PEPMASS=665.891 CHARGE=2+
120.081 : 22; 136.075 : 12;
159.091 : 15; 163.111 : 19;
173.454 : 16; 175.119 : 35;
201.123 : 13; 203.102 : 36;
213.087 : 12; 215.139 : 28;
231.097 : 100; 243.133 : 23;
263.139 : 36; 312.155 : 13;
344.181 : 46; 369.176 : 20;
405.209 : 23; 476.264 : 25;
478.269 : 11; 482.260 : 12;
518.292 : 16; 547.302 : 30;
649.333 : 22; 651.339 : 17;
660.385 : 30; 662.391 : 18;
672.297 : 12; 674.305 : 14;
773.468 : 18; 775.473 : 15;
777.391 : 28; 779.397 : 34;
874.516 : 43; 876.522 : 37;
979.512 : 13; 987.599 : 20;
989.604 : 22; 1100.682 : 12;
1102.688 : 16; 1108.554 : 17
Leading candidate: TELLTLLAGMLR - 99%
Modifications: none | Elemental formula: C59H107N15O17S | Calculated monoisotopic mass: 1329.7690 Da | Share of listed intensity explained: 48% | Species: Escherichia coli | Precursor neutral mass: 1329.767 Da | Order taken from the database: T1-E2, G9-L11
Labelled peaks: 175.119 = y1, 203.102 = a2, 213.087 = b2-18, 215.139 = int LT, 231.097 = b2, 243.133 = int EL, 344.181 = b3, 476.264 = y4, 547.302 = y5, 660.385 = y6, 773.468 = y7, 874.516 = y8, 987.599 = y9, 1100.682 = y10

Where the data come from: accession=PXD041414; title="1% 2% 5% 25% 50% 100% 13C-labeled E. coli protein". The sample was prepared from Escherichia coli. Experimental condition: material: cells; medium: M9 minimal medium with glucose; extract: TCA-acetone protein extract, FASP tryptic digest; treatment: 13C-glucose labelling; dose: 5% 13C atom abundance. Proteins were proteolysed with trypsin. Instrument used: Orbitrap Fusion. Fragmentation used: HCD.